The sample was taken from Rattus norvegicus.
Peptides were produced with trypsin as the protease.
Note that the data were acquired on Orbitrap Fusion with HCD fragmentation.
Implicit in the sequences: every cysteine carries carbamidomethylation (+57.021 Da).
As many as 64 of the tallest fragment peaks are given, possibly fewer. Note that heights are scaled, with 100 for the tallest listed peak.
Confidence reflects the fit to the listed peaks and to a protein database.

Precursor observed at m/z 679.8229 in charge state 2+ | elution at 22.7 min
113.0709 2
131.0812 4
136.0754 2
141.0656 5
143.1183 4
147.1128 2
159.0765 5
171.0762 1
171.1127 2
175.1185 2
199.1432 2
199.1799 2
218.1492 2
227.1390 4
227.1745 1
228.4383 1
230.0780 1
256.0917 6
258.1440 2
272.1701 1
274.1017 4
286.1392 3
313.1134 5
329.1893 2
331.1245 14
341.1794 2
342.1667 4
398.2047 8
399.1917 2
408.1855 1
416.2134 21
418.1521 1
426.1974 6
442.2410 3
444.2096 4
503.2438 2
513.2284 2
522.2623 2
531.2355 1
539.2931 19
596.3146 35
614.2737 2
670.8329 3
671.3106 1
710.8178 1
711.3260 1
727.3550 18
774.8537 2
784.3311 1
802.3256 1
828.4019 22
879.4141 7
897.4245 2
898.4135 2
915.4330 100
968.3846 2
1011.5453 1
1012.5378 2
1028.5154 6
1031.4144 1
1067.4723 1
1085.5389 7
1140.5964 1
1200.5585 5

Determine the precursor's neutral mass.
In daltons, 1357.631, from (m/z − 1.00728) × 2.

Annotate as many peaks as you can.
131.0812 -> a2, 141.0656 -> b2-H2O, 143.1183 -> int GI-CO, 159.0765 -> b2, 171.0762 -> int P[+15.9949]G, 171.1127 -> int GI, 175.1185 -> y1, 256.0917 -> b3-H2O, 258.1440 -> int GIS, 272.1701 -> y2, 274.1017 -> b3, 286.1392 -> int DGI, 313.1134 -> b4-H2O, 329.1893 -> y3, 331.1245 -> b4, 416.2134 -> a5, 426.1974 -> b5-H2O, 442.2410 -> y4, 444.2096 -> b5, 503.2438 -> a6, 513.2284 -> b6-H2O, 522.2623 -> y5-NH3, 531.2355 -> b6, 539.2931 -> y5, 596.3146 -> y6, 614.2737 -> b7-H2O, 671.3106 -> precursor-NH3^2, 727.3550 -> y7, 828.4019 -> y8, 897.4245 -> y9-H2O, 898.4135 -> y9-NH3, 915.4330 -> y9, 1028.5154 -> y10, 1085.5389 -> y11, 1200.5585 -> y12

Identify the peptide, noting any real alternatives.
GTDGISTMGPP[+15.9949]GPR, 0.98

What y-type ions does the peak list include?
y1, y2, y3, y4, y5, y6, y7, y8, y9, y10, y11 and y12.

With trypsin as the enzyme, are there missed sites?
None present.